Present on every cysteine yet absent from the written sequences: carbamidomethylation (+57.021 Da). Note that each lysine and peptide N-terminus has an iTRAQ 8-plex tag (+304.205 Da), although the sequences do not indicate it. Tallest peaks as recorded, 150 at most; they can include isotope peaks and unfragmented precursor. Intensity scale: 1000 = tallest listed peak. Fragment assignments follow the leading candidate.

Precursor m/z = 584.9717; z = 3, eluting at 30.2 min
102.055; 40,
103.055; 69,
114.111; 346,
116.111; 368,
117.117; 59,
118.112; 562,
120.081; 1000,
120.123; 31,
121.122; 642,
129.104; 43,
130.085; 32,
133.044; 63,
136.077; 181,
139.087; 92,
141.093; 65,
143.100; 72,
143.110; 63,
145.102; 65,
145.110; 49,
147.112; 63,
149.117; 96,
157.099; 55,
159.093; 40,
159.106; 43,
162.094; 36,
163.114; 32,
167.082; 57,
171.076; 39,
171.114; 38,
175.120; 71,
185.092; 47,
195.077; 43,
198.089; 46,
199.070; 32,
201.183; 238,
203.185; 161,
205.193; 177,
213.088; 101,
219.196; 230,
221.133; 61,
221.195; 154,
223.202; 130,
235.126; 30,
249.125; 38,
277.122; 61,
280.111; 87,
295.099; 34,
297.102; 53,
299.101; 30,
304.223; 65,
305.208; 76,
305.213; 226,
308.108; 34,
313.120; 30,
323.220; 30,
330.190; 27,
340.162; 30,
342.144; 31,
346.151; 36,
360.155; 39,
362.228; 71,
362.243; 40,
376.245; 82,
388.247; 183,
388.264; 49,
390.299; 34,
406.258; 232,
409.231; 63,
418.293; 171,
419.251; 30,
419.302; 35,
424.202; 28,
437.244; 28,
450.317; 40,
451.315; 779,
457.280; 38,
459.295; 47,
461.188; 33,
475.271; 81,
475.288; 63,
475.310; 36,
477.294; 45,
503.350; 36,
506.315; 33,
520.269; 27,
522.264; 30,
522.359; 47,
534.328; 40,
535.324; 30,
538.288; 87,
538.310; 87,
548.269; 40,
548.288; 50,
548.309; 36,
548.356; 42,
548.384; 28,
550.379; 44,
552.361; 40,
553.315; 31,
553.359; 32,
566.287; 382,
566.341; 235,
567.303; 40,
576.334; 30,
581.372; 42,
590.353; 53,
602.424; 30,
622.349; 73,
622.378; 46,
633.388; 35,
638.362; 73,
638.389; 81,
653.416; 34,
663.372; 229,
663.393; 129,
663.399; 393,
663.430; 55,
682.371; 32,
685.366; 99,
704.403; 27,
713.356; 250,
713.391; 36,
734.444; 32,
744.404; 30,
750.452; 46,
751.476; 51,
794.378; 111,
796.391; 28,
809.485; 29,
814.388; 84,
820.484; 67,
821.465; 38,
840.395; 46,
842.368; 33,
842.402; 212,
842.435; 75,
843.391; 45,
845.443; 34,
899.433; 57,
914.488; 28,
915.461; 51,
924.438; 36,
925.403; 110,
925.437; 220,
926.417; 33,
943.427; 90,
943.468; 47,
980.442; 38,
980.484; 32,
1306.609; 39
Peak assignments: y1 = 451.315; y2 = 566.341; y3 = 663.399; b1 = 406.258; b2 = 566.287; b3 = 713.356; b4 = 842.402; b2-H2O = 548.269; b5-H2O = 925.437; a2 = 538.288; a3 = 685.366; int FPD = 360.155; imm. E = 102.055; imm. C(cam) = 133.044; whole tag = 305.213; reporter ion = 114.111; reporter ion = 116.111; reporter ion = 117.117; reporter ion = 118.112; reporter ion = 120.123; reporter ion = 121.122
Best hit: TCFETFPDK - very strong, 99%
Chemical formula: C65[13C]14H121N17[15N]2O23S | Theoretical neutral mass: 1751.9014 Da | Mass error: -4.6 ppm | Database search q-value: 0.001 | Protein: Alpha-1,4 glucan phosphorylase (PYGL, A0ABI7VWS2) | Location: 355-363 | Species: Felis catus | Observed mass: 1751.893 Da | Order not shown by the fragments: T5-F6

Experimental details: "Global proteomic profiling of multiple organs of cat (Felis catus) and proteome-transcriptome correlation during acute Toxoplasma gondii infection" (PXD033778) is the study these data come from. Sample species: Felis catus. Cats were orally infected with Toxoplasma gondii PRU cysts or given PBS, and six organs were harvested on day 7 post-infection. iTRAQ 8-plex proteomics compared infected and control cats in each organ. Sample details: time: 7 days post-infection. The proteins underwent trypsin digestion. MS used: TripleTOF 5600.